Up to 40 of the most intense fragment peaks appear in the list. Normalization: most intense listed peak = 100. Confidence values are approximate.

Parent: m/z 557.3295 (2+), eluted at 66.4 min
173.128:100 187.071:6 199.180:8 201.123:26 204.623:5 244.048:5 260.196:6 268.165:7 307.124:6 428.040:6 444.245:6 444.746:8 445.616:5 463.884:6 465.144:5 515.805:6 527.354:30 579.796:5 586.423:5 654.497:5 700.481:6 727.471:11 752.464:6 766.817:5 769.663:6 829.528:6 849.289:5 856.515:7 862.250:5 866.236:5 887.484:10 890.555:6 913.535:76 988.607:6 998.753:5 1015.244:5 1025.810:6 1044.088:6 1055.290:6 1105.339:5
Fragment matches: y2+ +LK 260.196; y5+ +PAV 527.354; y7+ +TV 727.471; y8+ +E 856.515; y9+ +G 913.535; b2+ +TV 201.123; a2+ 173.128; internal GE 187.071; internal VPA 268.165
Suggested sequence: TVGETVPAVLK, probability 99%
Modifications: none | Theoretical neutral mass: 1112.6441 Da | Precursor mass error: +0.3 ppm | Explained intensity: 60% | Bond coverage: 5 of 10 | Source protein: Prefoldin subunit 2 (CHLRE_07g342250v5, A0A2K3DKL0) | Protein positions: 67-77 | Neutral mass: 1112.644 Da | Order not shown by the fragments: T1-V2, T5-V6, P7-V9, L10-K11

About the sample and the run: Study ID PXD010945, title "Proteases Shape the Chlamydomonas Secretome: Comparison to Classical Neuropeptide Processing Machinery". Sample: Chlamydomonas reinhardtii. Proteins were proteolysed with trypsin. The instrument in this experiment was Orbitrap Fusion.